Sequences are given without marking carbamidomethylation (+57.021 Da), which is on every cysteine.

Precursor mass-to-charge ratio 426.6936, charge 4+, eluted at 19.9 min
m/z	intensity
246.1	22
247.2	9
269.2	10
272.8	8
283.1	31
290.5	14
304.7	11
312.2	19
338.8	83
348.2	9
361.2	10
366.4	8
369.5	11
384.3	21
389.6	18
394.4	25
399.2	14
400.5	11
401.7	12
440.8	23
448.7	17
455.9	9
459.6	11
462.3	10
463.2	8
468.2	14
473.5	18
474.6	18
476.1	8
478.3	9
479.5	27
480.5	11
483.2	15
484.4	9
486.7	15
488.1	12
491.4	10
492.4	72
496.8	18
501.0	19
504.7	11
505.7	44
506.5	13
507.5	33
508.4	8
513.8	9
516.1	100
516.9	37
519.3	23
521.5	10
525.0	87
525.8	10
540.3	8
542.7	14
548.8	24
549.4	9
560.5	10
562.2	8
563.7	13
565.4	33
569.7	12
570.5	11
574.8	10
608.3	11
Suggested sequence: MHDSHLSSDEPK[+27.9949]HR
Posterior probability: 0.85
Modified residues: formylation on K12
Molecular formula: C69H106N24O25S
Monoisotopic mass: 1702.7482 Da
Precursor mass error: -1.7 ppm
Share of listed intensity explained: 24%
Bond coverage: 8 of 13
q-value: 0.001
Protein's organism: Mus musculus
Stretches of unproven order: S4-H5, S7-D9, P11-K12, H13-R14
Assigned peaks:
269.2: b2+
312.2: y2+
384.3: b3+
492.4: y8++
505.7: b9++
525.0: y13+++
565.4: y4+
608.3: b5+

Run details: Species listed for the study: Mus musculus and Rattus norvegicus. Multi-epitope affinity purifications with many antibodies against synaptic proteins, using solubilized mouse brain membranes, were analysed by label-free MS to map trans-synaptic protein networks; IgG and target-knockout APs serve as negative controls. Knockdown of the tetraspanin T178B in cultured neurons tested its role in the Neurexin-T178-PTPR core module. The sample: material: brain membrane fraction; treatment: affinity purification with anti-NRX3; method: Orbitrap Elite, CID top10. The digesting enzyme was trypsin. Expect fragment mass errors of up to 0.5 m/z.